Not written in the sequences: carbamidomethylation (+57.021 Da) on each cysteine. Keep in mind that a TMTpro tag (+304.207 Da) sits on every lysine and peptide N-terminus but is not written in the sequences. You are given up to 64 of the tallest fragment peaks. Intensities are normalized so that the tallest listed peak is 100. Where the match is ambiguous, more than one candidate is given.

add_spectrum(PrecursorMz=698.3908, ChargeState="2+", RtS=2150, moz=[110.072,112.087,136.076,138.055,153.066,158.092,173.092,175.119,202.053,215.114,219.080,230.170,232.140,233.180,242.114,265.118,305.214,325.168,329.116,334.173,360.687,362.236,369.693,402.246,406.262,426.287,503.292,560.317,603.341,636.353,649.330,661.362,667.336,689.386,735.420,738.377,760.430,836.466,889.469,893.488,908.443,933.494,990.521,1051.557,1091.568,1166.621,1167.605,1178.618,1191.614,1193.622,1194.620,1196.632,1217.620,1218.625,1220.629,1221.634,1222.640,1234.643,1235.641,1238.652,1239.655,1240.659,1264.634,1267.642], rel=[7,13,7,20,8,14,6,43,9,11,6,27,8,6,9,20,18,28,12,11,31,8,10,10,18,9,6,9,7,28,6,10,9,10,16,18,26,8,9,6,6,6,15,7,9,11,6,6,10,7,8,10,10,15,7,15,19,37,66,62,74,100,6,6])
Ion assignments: immonium R-NH3 = 112.087 | y1-NH3 = 158.092 | y1 = 175.119 | y2-NH3 = 215.114 | y2 = 232.140 | intact tag = 305.214 | y4 = 402.246 | b1 = 406.262 | y5 = 503.292 | y6 = 560.317 | b3 = 636.353 | y7 = 661.362 | p-H2O 2+ = 689.386 | b4 = 735.420 | y8 = 760.430 | b5 = 836.466 | y9 = 889.469 | b6 = 893.488 | y10 = 990.521 | b8 = 1051.557
Possible sequences:
1. TTEVTGTGLGR	99%
Molecular formula: C52[13C]7H103N15[15N]2O21; Error: -1.4 ppm; Share of listed intensity explained: 27%; Cleavages seen: 10 of 10; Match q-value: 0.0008; Organism: Homo sapiens; Measured neutral mass: 1394.767 Da; Residues whose order the peaks leave open: none

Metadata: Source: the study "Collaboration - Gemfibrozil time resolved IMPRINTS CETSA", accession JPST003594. The origin of the sample is Homo sapiens. Conditions of this sample: strain: PC3; fraction: 5. Digestion protease: trypsin. Which instrument and fragmentation? Q Exactive and HCD.